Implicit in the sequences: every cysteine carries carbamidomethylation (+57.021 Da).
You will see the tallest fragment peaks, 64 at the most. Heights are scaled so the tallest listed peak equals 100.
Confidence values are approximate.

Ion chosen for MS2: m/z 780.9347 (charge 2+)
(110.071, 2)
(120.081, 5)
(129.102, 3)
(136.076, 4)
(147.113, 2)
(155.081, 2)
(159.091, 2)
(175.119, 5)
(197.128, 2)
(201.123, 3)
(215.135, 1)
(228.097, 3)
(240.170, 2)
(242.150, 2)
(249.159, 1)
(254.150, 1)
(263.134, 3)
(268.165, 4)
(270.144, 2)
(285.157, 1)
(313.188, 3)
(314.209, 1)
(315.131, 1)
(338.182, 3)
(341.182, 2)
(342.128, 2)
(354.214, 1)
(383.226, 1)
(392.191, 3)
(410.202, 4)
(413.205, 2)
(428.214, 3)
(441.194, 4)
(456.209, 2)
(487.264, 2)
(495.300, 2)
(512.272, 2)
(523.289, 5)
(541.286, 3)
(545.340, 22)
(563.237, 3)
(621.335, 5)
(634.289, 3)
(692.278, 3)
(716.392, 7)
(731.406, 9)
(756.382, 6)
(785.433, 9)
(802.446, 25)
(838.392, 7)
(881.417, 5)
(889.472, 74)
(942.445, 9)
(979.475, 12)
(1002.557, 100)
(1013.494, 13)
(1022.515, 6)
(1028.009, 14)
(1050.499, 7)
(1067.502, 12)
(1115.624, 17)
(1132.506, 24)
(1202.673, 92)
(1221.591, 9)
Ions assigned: 175.119 y1 +R; 545.340 y5; 731.406 y7 +AD; 802.446 y8 +A; 889.472 y9 +S; 1002.557 y10 +I; 1202.673 y12 +SI; 228.097 b3-H2O; 341.182 b4-H2O; 428.214 b5-H2O; 201.123 int. SI; 314.209 int. ISI; 315.131 int. AADG
Putative peptide: ASSISIISAADGSLIR - confident, 99%
Mods: none
Elemental formula: C66H117N19O24
Share of listed intensity explained: 57%
Measured neutral mass: 1559.855 Da

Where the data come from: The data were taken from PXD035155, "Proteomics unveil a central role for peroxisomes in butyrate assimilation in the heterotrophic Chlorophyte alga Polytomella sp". Taxonomy: Polytomella sp. SAG 198.80. Sample conditions: strain: SAG 198.80; material: cells; medium: HBP medium with butyrate (1 gC/L); time: exponential growth phase. Proteolytic enzyme: trypsin. What were the spectra measured on? Q Exactive HF.